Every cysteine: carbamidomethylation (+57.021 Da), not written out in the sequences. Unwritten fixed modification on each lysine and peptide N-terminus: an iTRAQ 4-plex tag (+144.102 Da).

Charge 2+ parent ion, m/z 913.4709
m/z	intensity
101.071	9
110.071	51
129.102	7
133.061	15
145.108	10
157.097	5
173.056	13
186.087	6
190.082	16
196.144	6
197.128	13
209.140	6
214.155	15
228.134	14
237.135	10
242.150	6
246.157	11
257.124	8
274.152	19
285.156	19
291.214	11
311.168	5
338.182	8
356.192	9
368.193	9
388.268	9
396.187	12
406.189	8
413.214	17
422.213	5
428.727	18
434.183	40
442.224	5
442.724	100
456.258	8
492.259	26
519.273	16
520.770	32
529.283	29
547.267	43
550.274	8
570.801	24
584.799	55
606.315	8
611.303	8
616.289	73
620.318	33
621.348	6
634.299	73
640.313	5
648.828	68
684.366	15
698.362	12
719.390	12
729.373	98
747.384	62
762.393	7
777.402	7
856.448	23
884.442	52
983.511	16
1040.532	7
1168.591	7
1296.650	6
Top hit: ECISIHVGQAGVQIGN
Match confidence: 0.99
Chemical formula: C74[13C]3H128N23[15N]O25S; Precursor mass error: -0.1 ppm; Explained intensity: 76%; Specificity: one end was not made by the enzyme
Peaks accounted for:
mz,ion
101.07,imm Q
110.07,imm H
129.10,internal-VG-CO
133.06,y1
145.11,whole tag
157.10,internal-VG
173.06,y2-NH3
186.09,internal-GQ
190.08,y2
209.14,internal-HV-CO
214.16,internal-QI-CO
228.13,internal-VQ
237.14,internal-HV
242.15,internal-QI
246.16,a1
257.12,internal-GQA
274.15,b1
285.16,y3-H2O
338.18,internal-SIH
356.19,internal-VGQA
406.19,a2
413.21,y4-H2O
422.21,internal-HVGQ
434.18,b2
519.27,a3
520.77,b8++
547.27,b3
584.80,b9++
616.29,b4-H2O
620.32,b10++
634.30,b4
640.31,b11-NH3++
648.83,b11++
698.36,b12++
719.39,a5
729.37,b5-H2O
747.38,b5
762.39,b13++
856.45,a6
884.44,b6
983.51,b7
1040.53,b8
1168.59,b9
1296.65,b11

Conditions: Sample: Mus musculus. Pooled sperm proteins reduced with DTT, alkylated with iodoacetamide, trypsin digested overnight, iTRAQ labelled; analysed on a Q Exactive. Recorded for this sample: material: sperm; itraq mix: Cmtm4 knockout and wild type. Protease: trypsin. Data acquired on Q Exactive.